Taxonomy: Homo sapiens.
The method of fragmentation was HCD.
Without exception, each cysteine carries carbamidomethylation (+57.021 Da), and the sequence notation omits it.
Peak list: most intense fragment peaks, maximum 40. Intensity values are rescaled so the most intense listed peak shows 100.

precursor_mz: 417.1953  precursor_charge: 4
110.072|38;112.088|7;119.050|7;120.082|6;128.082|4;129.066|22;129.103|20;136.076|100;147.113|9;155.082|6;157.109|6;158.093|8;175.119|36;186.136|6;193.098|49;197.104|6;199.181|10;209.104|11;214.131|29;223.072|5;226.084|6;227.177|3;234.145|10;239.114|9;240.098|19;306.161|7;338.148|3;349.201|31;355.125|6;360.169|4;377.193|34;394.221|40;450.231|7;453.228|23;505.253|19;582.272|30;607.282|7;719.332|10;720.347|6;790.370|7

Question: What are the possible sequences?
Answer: RGYQQQDAHEFMR (0.99)

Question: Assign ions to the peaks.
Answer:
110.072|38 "imm H";112.088|7 "imm R-NH3";119.050|7 "?";120.082|6 "imm F";128.082|4 "?";129.066|22 "?";129.103|20 "?";136.076|100 "imm Y";147.113|9 "?";155.082|6 "?";157.109|6 "y1-H2O";158.093|8 "y1-NH3";175.119|36 "y1";186.136|6 "a2";193.098|49 "?";197.104|6 "b2-NH3";199.181|10 "?";209.104|11 "int(AH)";214.131|29 "b2";223.072|5 "?";226.084|6 "?";227.177|3 "?";234.145|10 "?";239.114|9 "?";240.098|19 "?";306.161|7 "y2";338.148|3 "int(AHE)";349.201|31 "a3";355.125|6 "?";360.169|4 "y5^2";377.193|34 "b3";394.221|40 "?";450.231|7 "?";453.228|23 "y3";505.253|19 "b4";582.272|30 "y4";607.282|7 "?";719.332|10 "y5";720.347|6 "?";790.370|7 "y6"